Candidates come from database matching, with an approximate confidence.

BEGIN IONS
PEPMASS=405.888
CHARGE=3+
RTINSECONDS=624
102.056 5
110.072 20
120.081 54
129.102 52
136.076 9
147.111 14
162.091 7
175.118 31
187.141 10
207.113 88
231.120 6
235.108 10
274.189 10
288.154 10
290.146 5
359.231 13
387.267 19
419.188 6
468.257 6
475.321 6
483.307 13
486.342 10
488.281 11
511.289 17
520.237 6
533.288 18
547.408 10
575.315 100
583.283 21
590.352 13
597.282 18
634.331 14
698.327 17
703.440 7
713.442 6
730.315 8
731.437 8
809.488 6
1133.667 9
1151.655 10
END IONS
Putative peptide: DRPVDM(ox)VIVR [very likely, 90%]
PTMs: oxidation on M6; Calculated monoisotopic mass: 1214.6441 Da; Bond coverage: 6 of 9; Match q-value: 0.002; Precursor neutral mass: 1214.642 Da
Identified fragments:
175.12 y1
274.19 y2
387.27 y3
468.26 b4
486.34 y4
583.28 b5
730.32 b6

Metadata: The proteins underwent trypsin digestion.